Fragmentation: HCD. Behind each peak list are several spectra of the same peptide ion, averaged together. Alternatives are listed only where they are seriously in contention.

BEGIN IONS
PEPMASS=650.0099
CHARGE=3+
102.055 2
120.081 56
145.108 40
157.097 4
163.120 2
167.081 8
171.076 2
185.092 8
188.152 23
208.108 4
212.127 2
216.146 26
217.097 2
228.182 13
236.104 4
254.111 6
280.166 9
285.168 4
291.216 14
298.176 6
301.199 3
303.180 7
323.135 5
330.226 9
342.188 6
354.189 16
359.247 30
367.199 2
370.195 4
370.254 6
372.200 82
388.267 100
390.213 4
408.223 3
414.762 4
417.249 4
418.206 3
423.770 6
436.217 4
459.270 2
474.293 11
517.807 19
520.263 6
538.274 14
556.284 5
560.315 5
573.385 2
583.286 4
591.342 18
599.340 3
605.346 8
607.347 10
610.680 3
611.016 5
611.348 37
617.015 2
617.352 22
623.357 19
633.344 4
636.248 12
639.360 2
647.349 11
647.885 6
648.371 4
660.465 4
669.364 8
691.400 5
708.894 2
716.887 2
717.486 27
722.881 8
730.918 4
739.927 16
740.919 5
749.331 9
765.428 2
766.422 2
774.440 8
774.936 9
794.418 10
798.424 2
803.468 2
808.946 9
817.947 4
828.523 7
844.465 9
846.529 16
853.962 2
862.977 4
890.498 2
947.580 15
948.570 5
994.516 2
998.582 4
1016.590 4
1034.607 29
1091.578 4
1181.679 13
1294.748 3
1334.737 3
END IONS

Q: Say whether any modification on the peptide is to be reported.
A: Yes, record an iTRAQ 4-plex tag on the N-terminus, phosphorylation on S3, an iTRAQ 4-plex tag on K12 and an iTRAQ 4-plex tag on K14.

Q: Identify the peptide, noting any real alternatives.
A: [+144.1021]-ASS[+79.9663]PSLFSTEGK[+144.1021]PK[+144.1021], high, 98%

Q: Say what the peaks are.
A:
102.055,imm(E)
120.081,imm(F)
145.108,intact tag
157.097,internal-PS-CO
167.081,internal-PS-H2O
185.092,internal-PS
188.152,a1
216.146,b1
280.166,internal-PSL-H2O
285.168,b2-H2O
291.216,y1
298.176,internal-PSL
303.180,b2
330.226,internal-GK[+144.1021]
359.247,y4^2+
370.254,y2-H2O
372.200,b3-H3PO4
388.267,y2
414.762,y5-H2O^2+
423.770,y5^2+
459.270,internal-EGK[+144.1021]
474.293,y6^2+
517.807,y7^2+
556.284,b5-H3PO4
560.315,internal-TEGK[+144.1021]
591.342,y8^2+
617.352,p-H3PO4^3+
636.248,b5-H2O
647.885,y9^2+
660.465,y3
669.364,b6-H3PO4
691.400,y10^2+
717.486,y4
730.918,y11-H2O^2+
739.927,y11^2+
749.331,b6-H2O
774.440,y12-H3PO4^2+
774.936,y12-H3PO4^2+ iso1
817.947,y13-H3PO4^2+
828.523,y5-H2O
846.529,y5
947.580,y6
948.570,y6 iso1
1016.590,y7-H2O
1034.607,y7
1181.679,y8

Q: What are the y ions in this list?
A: y1, y2, y3, y4, y5, y6, y7, y8, y9, y10 and y11.

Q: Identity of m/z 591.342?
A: m/z 591.342 corresponds to y8^2+, i.e. the last 8 residues (FSTEGKPK), charge 2+.

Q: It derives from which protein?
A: SH3 domain-containing kinase-binding protein 1 (Sh3kbp1, Q8R550), residues 629 to 642.